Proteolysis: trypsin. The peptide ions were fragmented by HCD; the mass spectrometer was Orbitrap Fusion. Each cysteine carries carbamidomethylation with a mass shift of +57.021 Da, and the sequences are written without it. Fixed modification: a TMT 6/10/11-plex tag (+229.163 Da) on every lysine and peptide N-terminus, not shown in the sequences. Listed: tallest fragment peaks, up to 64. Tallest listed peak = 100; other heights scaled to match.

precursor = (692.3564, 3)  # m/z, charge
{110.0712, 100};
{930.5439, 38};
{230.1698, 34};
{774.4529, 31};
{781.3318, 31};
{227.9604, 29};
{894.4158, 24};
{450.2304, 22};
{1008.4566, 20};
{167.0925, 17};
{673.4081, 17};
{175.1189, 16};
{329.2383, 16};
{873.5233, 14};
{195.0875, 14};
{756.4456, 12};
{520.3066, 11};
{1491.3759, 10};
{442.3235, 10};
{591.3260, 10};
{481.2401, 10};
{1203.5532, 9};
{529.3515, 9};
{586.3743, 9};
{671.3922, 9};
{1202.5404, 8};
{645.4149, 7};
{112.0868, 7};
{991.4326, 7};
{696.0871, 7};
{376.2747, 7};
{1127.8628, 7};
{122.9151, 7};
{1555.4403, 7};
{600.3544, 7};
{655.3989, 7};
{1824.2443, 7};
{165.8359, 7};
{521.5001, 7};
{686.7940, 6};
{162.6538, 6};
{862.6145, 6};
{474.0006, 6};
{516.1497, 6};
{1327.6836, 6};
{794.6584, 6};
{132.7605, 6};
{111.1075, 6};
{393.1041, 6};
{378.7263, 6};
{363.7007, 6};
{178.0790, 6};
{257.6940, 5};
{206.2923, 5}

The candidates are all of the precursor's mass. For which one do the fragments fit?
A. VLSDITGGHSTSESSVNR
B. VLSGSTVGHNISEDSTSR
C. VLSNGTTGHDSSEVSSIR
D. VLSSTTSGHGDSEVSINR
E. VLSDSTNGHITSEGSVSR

Answer: B
Matched ions (b and y): 4 for A, 15 for B, 4 for C, 4 for D and 4 for E.

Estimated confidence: near certain, 99%
Ion assignments:
y1: 175.1189
y4: 450.2304
y7: 781.3318
y8: 894.4158
y9: 1008.4566
y11: 1202.5404
b1: 329.2383
b2: 442.3235
b3: 529.3515
b4: 586.3743
b5: 673.4081
b6: 774.4529
b7: 873.5233
b8: 930.5439
b10++: 591.3260
y9-NH3: 991.4326
b5-H2O: 655.3989
b6-H2O: 756.4456
a5: 645.4149
int GH-CO: 167.0925
int GH: 195.0875
imm(H): 110.0712
imm(R-NH3): 112.0868
cleaved tag: 230.1698
y11 iso1: 1203.5532